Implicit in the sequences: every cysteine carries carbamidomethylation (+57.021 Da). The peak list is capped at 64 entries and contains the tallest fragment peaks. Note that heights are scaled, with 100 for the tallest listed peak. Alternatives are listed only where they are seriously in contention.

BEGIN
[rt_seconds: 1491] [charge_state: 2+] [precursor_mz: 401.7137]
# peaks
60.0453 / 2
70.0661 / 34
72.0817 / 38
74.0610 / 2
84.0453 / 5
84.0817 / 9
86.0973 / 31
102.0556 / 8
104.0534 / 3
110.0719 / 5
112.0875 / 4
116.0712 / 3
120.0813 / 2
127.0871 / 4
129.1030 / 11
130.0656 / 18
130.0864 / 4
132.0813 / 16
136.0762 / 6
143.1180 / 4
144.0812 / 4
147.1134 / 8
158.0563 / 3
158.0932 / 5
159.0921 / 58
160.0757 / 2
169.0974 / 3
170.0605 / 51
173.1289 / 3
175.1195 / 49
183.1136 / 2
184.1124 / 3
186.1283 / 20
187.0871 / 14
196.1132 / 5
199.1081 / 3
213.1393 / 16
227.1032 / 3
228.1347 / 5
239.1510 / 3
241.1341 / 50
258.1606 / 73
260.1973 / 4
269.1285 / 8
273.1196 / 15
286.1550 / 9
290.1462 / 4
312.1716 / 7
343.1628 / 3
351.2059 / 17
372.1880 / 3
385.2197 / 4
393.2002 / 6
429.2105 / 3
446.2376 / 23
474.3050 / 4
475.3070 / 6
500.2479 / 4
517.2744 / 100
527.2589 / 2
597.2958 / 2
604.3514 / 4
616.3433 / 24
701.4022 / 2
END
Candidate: WVAGVDR
Estimated confidence: almost certain, 99%
Mods: none
Calculated mass: 801.4133 Da
Precursor mass error: -0.6 ppm
Bonds covered: 5 of 6
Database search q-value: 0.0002
Taxon: Gibberella zeae
Neutral mass: 801.413 Da
Identified fragments: 517.27 is y5 | 258.16 is a2 | 159.09 is immonium W | 175.12 is y1 | 72.08 is immonium V | 616.34 is y6 | 446.24 is y4 | 273.12 is y2-NH3 | 286.16 is b2 | 393.20 is precursor-NH3^2 | 158.09 is y1-NH3 | 228.13 is internal VAG | 112.09 is immonium R-NH3 | 290.15 is y2 | 500.25 is y5-NH3 | 429.21 is y4-NH3 | 343.16 is internal AGVD | 372.19 is y3-NH3

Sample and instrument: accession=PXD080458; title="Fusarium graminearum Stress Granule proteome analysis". Organism: Fusarium graminearum. Conditions of this sample: extract: stress granule-enriched fraction. The peptides result from digestion with trypsin. Tandem mass spectra were obtained on Q Exactive.